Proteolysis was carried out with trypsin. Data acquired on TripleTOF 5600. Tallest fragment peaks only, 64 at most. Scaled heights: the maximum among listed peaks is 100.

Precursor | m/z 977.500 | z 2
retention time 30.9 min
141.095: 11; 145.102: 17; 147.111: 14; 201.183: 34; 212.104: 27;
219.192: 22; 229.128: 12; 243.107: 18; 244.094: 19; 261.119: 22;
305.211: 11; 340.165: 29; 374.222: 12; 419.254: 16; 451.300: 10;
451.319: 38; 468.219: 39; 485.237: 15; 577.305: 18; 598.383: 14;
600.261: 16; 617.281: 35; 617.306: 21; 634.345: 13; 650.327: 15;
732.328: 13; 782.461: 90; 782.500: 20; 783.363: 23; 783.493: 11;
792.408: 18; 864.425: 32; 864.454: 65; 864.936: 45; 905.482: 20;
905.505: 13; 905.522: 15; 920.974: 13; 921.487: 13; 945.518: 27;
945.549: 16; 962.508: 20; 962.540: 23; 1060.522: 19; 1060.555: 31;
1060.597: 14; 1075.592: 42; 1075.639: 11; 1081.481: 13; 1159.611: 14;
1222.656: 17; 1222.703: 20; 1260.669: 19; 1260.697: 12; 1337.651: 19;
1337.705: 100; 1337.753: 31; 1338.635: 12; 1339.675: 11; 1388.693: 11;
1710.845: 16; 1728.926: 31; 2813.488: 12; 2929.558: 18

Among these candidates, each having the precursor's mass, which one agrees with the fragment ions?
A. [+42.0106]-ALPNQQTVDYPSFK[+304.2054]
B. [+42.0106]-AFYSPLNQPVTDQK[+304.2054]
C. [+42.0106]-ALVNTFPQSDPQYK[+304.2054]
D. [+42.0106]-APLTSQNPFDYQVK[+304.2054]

(A)
The b and y ions that match come to 9 for A, 4 for B, 3 for C and 2 for D.

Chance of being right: 99%
What each peak is:
* 451.319 = y1
* 598.383 = y2
* 782.461 = y4
* 945.549 = y5
* 1060.555 = y6
* 1159.611 = y7
* 1260.669 = y8
* 864.454 = y12^2+
* 920.974 = y13^2+
* 1710.845 = y12-17
* 1338.635 = b12-18
* 468.219 = PNQQ internal
* 305.211 = whole tag